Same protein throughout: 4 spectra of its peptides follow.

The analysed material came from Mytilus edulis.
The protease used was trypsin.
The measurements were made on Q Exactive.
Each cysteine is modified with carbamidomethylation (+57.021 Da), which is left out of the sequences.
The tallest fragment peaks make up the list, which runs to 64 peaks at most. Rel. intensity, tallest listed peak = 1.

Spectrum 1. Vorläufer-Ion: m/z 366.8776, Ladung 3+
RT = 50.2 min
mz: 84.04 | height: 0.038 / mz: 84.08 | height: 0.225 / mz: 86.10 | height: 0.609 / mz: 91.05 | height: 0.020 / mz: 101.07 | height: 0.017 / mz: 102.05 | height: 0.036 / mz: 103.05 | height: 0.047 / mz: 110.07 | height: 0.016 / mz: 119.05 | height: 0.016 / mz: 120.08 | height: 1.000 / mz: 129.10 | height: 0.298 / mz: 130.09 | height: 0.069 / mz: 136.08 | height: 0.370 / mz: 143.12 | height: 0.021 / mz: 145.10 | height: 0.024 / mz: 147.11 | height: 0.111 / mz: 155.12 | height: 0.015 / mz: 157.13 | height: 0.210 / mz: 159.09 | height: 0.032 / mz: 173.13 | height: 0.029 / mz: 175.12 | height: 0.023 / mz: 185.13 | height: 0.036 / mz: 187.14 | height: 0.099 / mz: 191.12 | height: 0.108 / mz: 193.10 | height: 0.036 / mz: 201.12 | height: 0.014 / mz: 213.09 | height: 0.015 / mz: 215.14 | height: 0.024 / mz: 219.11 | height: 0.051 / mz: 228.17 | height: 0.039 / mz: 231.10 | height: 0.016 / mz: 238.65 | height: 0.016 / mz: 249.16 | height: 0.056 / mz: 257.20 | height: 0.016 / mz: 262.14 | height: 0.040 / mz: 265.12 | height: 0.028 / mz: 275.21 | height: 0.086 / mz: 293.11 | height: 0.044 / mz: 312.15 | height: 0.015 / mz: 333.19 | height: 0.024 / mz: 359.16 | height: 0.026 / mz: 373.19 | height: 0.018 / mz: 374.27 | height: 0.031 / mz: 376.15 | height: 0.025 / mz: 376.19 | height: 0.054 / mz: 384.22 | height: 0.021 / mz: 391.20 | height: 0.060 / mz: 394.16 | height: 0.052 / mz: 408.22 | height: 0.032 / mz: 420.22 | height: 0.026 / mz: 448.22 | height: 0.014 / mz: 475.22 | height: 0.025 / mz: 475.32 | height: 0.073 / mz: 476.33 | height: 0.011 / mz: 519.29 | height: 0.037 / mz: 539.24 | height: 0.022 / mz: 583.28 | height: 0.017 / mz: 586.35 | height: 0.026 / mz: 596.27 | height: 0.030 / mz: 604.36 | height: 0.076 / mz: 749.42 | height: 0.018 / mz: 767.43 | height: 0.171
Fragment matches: 147.11: y1; 275.21: y2; 374.27: y3; 475.32: y4; 604.36: y5; 767.43: y6; 384.22: y6++; 219.11: b2; 129.10: y1-H2O; 130.09: y1-NH3; 257.20: y2-H2O; 586.35: y5-H2O; 749.42: y6-H2O; 191.12: a2; 157.13: int. AI-CO; 173.13: int. TV-CO; 185.13: int. AI; 201.12: int. TV; 213.09: int. ET-H2O; 228.17: int. VK; 231.10: int. ET; 265.12: int. YE-CO; 293.11: int. YE; 376.15: int. YET-H2O; 394.16: int. YET; 84.04: imm. E-H2O; 84.08: imm. K-NH3; 86.10: imm. L/I; 102.05: imm. E; 120.08: imm. F; 136.08: imm. Y
Peptide matches:
  FAIYETVKK (0.99)

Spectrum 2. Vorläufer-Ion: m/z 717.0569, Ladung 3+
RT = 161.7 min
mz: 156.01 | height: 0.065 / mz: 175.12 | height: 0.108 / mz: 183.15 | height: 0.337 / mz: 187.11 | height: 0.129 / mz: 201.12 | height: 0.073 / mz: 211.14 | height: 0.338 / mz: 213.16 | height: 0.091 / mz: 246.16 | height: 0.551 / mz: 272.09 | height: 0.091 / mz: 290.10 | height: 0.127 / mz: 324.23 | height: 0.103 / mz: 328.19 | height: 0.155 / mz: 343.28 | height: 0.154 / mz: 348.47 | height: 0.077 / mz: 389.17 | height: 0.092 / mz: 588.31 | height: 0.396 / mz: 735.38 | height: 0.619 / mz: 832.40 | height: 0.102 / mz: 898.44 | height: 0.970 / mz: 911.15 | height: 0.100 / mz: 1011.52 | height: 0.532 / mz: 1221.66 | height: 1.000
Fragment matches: 175.12: y1; 246.16: y2; 588.31: y5; 735.38: y6; 898.44: y7; 1011.52: y8; 1221.66: y10; 290.10: b3; 389.17: b4; 272.09: b3-H2O; 183.15: int. PI-CO; 211.14: int. PI; 213.16: int. VL; 324.23: int. PIL; 328.19: int. DVL
Peptide matches:
  SSDVLDVLVPILYFLNDAR (0.99)

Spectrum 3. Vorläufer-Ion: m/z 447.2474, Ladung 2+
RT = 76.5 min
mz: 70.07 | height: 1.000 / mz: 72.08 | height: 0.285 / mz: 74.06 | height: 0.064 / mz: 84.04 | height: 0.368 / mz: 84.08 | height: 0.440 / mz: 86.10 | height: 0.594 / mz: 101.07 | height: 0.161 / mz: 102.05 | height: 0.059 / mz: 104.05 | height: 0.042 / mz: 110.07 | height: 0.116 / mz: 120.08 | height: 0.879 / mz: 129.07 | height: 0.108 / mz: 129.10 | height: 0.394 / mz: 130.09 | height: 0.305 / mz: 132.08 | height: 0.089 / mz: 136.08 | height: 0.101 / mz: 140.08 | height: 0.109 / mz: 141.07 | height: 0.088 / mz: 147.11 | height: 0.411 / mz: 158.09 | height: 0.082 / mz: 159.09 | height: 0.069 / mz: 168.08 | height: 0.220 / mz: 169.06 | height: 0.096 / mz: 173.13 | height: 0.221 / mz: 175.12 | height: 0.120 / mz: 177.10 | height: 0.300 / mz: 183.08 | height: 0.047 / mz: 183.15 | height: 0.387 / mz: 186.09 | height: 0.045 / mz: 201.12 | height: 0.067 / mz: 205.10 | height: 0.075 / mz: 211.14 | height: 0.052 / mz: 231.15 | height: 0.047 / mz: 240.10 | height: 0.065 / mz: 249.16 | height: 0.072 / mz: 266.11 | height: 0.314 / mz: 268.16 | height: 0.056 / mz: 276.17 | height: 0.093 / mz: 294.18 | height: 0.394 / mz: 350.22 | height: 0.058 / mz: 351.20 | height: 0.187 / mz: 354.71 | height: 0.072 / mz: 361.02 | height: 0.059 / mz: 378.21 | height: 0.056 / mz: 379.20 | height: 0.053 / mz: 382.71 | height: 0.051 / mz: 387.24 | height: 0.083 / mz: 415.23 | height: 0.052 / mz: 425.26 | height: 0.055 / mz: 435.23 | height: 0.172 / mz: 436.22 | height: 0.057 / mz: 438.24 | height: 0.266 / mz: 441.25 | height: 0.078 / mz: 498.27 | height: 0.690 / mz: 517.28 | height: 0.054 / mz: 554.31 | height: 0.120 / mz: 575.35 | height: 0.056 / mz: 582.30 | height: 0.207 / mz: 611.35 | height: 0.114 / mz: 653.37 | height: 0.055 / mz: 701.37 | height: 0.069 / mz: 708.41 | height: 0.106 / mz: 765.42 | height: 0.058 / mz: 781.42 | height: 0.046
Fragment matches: 147.11: y1; 294.18: y2; 441.25: y3; 498.27: y4; 611.35: y5; 708.41: y6; 354.71: y6++; 765.42: y7; 186.09: b2; 129.10: y1-H2O; 130.09: y1-NH3; 276.17: y2-H2O; 168.08: b2-H2O; 169.06: b2-NH3; 266.11: b3-NH3; 378.21: b4-H2O; 379.20: b4-NH3; 435.23: b5-H2O; 436.22: b5-NH3; 582.30: b6-H2O; 101.07: a1; 158.09: a2; 438.24: p-H2O++; 177.10: int. GF-CO; 183.15: int. PI-CO; 205.10: int. GF; 211.14: int. PI; 268.16: int. GPI; 415.23: int. PIGF; 70.07: imm. P; 84.04: imm. Q-NH3; 84.08: imm. K-NH3; 86.10: imm. L/I; 120.08: imm. F
Peptide matches:
  QGPIGFFK (0.99)

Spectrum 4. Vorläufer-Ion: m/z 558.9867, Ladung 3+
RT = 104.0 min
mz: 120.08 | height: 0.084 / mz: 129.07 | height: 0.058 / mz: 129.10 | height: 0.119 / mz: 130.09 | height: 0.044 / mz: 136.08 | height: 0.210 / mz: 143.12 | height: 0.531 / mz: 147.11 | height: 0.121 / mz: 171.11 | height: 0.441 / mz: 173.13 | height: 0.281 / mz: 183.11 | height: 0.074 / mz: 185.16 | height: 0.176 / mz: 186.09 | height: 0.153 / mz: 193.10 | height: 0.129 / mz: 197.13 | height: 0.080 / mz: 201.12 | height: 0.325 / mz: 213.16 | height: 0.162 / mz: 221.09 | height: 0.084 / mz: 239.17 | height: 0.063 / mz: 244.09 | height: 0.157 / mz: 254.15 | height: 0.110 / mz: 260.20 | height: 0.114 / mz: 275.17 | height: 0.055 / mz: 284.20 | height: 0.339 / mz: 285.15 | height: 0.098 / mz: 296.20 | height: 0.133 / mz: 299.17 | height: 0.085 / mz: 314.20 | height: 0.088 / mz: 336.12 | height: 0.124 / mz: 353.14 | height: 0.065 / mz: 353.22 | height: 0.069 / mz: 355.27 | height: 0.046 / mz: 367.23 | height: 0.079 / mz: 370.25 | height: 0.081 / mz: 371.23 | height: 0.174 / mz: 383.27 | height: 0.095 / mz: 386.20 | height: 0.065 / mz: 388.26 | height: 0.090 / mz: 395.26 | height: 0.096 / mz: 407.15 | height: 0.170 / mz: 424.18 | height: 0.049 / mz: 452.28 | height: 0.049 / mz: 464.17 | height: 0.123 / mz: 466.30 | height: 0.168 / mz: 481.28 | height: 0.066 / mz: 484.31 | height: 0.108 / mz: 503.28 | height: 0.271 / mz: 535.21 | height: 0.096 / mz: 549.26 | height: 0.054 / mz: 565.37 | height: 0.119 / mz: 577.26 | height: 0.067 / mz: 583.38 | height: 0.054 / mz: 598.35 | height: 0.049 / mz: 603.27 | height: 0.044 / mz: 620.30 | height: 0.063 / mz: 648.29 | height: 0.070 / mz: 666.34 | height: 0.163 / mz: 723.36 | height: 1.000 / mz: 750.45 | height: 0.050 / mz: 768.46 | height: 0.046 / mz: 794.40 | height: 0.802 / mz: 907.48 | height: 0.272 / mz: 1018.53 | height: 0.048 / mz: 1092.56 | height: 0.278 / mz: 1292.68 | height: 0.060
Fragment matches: 147.11: y1; 260.20: y2; 388.26: y3; 503.28: y4; 666.34: y5; 723.36: y6; 794.40: y7; 907.48: y8; 1092.56: y10; 1292.68: y12; 171.11: b2; 284.20: b3; 383.27: b4; 484.31: b5; 583.38: b6; 768.46: b8; 129.10: y1-H2O; 130.09: y1-NH3; 370.25: y3-H2O; 371.23: y3-NH3; 466.30: b5-H2O; 565.37: b6-H2O; 750.45: b8-H2O; 143.12: a2; 355.27: a4; 129.07: int. AG; 173.13: int. VT-CO; 183.11: int. VT-H2O; 185.16: int. VL-CO; 186.09: int. GQ; 193.10: int. GY-CO; 201.12: int. VT; 213.16: int. VL; 221.09: int. GY; 244.09: int. DQ; 285.15: int. VGQ; 296.20: int. LVT-H2O; 299.17: int. GQL; 314.20: int. LVT; 336.12: int. GYD; 386.20: int. TVGQ; 407.15: int. YDQ; 464.17: int. GYDQ; 136.08: imm. Y
Peptide matches:
  AVLVTVGQLAGYDQIK (0.99)

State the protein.
Protein HID1,Mitochondrial dicarboxylate carrier,Mitochondrial dicarboxylate transporter (MEDL_43904, A0A8S3TBQ1).

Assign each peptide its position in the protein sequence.
FAIYETVKK (81-89), AVLVTVGQLAGYDQIK (172-187), QGPIGFFK (246-253), SSDVLDVLVPILYFLNDAR (650-668).

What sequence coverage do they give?
Of the 1084 residues in the protein, the peptides cover 52, or 5%.